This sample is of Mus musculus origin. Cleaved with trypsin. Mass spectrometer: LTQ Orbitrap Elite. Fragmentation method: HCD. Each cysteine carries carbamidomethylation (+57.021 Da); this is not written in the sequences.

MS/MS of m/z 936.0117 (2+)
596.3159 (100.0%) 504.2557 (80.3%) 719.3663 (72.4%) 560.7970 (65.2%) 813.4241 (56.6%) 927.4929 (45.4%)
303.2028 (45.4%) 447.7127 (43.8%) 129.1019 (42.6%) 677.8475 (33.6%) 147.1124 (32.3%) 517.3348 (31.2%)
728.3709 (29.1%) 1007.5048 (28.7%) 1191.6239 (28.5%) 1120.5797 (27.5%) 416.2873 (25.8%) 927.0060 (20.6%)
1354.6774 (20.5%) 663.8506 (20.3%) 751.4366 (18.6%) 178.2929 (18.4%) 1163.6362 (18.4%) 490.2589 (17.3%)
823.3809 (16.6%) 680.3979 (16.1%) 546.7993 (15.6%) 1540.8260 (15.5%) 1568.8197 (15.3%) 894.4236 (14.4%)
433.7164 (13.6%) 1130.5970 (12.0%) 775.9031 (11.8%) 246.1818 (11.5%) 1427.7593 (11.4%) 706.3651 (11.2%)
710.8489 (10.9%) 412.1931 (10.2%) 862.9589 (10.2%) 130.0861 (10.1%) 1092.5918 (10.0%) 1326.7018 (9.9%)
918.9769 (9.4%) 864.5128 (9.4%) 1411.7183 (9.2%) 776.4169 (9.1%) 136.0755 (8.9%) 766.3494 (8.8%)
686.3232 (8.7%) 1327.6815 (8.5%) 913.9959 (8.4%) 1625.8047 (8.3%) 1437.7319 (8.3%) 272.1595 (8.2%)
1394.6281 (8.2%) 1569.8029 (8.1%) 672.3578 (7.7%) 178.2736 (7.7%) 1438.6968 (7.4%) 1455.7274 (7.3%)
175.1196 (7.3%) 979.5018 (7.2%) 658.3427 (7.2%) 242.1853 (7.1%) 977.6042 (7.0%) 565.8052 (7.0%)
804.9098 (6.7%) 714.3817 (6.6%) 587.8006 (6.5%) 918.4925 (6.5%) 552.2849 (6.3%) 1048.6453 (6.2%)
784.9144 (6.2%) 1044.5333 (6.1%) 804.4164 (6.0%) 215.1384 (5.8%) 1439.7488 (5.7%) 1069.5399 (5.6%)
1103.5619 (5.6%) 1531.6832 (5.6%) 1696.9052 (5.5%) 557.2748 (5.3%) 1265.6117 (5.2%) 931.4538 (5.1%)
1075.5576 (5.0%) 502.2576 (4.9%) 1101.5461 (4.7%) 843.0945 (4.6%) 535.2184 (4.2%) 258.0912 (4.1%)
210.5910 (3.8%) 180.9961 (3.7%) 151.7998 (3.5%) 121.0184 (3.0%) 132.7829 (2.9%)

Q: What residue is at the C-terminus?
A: It is lysine (K).

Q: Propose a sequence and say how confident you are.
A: NGQTREHALLAYTLGVK
Estimated confidence: firm

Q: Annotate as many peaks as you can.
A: y1-H2O (129.1019), y1-NH3 (130.0861), imm Y (136.0755), y1 (147.1124), internal TL (215.1384), y2 (246.1818), internal TLG (272.1595), y3 (303.2028), y4 (416.2873), b8^2 (447.7127), b9^2 (504.2557), y5 (517.3348), b10-NH3^2 (552.2849), b5 (557.2748), b10^2 (560.7970), b11-NH3^2 (587.8006), b11^2 (596.3159), b12^2 (677.8475), y6 (680.3979), b6 (686.3232), b13-H2O^2 (719.3663), b13^2 (728.3709), y7 (751.4366), b14-H2O^2 (775.9031), b14^2 (784.9144), b15-H2O^2 (804.4164), b15-NH3^2 (804.9098), b15^2 (813.4241), b7 (823.3809), b16^2 (862.9589), y8 (864.5128), b8 (894.4236), prec-H2O^2 (927.0060), prec-NH3^2 (927.4929), y9 (977.6042), a9 (979.5018), b9 (1007.5048), y10 (1048.6453), a10 (1092.5918), b10-NH3 (1103.5619), b10 (1120.5797), a11 (1163.6362), b11 (1191.6239), b12 (1354.6774), b13-H2O (1437.7319), b13-NH3 (1438.6968), b13 (1455.7274), a14 (1540.8260), b14 (1568.8197)

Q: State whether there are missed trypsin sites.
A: 1 found, after R5.

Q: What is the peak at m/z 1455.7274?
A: That peak, m/z 1455.7274, is b13: the first 13 residues (NGQTREHALLAYT), charge 1+.

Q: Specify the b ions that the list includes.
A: b5, b6, b7, b8, b9, b10, b11, b12, b13, b14, b15 and b16.

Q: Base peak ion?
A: m/z 596.3159 is assigned as b11^2, that is, the first 11 residues (NGQTREHALLA), charge 2+.